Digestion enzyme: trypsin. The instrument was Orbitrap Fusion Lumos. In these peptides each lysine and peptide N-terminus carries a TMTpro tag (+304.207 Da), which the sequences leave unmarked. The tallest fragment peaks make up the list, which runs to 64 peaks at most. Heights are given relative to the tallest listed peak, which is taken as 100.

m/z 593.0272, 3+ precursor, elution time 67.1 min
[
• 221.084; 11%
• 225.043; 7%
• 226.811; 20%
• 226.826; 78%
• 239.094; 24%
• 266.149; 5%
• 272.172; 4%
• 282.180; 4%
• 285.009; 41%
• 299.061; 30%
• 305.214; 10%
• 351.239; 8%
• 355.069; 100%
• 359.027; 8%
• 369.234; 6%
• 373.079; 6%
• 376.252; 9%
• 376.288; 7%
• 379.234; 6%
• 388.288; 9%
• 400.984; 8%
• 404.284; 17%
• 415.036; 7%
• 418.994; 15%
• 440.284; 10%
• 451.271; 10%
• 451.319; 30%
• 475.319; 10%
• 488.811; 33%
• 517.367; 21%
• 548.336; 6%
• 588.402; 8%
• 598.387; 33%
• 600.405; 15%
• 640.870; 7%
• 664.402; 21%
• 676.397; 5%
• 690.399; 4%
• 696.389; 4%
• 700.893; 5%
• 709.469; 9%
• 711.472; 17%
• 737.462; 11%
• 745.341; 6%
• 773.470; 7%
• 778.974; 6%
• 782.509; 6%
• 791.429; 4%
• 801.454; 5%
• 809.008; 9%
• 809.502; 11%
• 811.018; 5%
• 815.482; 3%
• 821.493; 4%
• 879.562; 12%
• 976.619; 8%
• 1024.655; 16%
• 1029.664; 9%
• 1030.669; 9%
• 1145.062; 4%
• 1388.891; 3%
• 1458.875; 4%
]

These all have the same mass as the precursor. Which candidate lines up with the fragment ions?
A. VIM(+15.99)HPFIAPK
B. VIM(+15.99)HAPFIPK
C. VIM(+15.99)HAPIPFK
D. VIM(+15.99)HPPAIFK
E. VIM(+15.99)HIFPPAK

Candidate D. The b and y ion matches total 9 for A, 7 for B, 8 for C, 12 for D and 7 for E.

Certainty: confident, 99%
Matched peaks: y(1) = 451.32; y(2) = 598.39; y(3) = 711.47; y(4) = 782.51; y(5) = 879.56; y(5)^2+ = 440.28; y(6) = 976.62; y(6)^2+ = 488.81; b(1) = 404.28; b(2) = 517.37; b(3) = 664.40; b(4) = 801.45; b(3)-64 = 600.41; b(4)-64 = 737.46; a(1) = 376.29; a(4) = 773.47; int PPA = 266.15; int PAI = 282.18; int PPAI = 379.23; whole tag = 305.21